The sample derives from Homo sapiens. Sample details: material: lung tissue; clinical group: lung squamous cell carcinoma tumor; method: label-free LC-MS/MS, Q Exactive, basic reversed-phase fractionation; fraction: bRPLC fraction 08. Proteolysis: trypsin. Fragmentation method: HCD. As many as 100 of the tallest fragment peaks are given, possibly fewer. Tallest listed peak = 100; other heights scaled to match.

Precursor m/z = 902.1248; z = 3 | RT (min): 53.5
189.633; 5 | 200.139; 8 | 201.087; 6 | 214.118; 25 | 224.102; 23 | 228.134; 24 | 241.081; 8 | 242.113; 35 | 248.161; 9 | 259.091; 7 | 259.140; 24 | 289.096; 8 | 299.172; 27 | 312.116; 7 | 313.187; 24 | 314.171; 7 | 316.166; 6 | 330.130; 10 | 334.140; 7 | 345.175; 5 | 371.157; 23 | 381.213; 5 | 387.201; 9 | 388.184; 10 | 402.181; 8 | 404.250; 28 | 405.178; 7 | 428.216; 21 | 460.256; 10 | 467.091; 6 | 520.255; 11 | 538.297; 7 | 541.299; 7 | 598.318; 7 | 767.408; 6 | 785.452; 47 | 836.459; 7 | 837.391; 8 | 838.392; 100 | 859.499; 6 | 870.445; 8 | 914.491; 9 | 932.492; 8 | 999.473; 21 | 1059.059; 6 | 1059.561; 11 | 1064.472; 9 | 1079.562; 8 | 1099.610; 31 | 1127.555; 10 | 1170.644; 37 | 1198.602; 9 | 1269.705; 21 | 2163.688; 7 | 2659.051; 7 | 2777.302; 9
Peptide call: (+43.01)-SKEEAFDAIC(+57.02)QLVAGKEPANVGVTK - 90%
PTMs: carbamylation on the N-terminus and carbamidomethylation on C10
Elemental formula: C116H190N32O40S
Error: -0.4 ppm
Intensity explained: 44%
Backbone bonds with an ion: 10 of 24
Protein match: Tubulin polymerization-promoting protein family member 3 (TPPP3, Q9BW30)
Protein positions: 91-115
Measured neutral mass: 2703.353 Da
Explained peaks:
ion	m/z
int. VAG	228.134
b2-NH3	242.113
y2	248.161
b2	259.140
int. EEA	330.130
int. AFD	334.140
b3-NH3	371.157
b3	388.184
int. IC(+57.02)Q	402.181
y4	404.250
int. AFDA	405.178
int. PANVGV	538.297
y11-H2O²⁺	541.299
y8	785.452
y9	914.491
y20²⁺	1059.059
y20²⁺ isotope	1059.561
y11	1099.610
y12	1170.644
y13	1269.705